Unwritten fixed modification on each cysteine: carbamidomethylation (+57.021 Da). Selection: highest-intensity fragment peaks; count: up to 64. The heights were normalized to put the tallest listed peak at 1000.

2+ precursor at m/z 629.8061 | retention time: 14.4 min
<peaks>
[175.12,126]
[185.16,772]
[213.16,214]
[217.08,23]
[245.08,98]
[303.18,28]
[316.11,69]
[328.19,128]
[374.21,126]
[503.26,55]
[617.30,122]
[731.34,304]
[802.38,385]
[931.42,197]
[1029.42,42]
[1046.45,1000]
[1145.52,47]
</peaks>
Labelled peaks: 175.12 is y1+; 303.18 is y2+; 374.21 is y3+; 503.26 is y4+; 617.30 is y5+; 731.34 is y6+; 802.38 is y7+; 931.42 is y8+; 1046.45 is y9+; 1145.52 is y10+; 213.16 is b2+; 328.19 is b3+; 1029.42 is y9-NH3+; 185.16 is a2+; 217.08 is DE-CO internal; 245.08 is DE internal; 316.11 is DEA internal
Peptide: LVDEANNEAQR (confidence 99%)
PTMs: none; Calculated monoisotopic mass: 1257.5949 Da; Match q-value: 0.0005; Neutral mass: 1257.598 Da; Stretches of unproven order: none

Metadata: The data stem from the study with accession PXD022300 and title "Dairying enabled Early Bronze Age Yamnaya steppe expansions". Ancient dental calculus from individuals of the western Eurasian steppe, from the Eneolithic to the Late Bronze Age, was analysed by shotgun palaeoproteomics. The aim was to detect dietary milk proteins and their animal source, and to test whether dairying began at the start of the Early Bronze Age. Each run is one individual's calculus extract. Experimental condition: organism: Homo sapiens; material: dental calculus (ancient). Digestion enzyme: trypsin. Analysis was carried out on Q Exactive HF.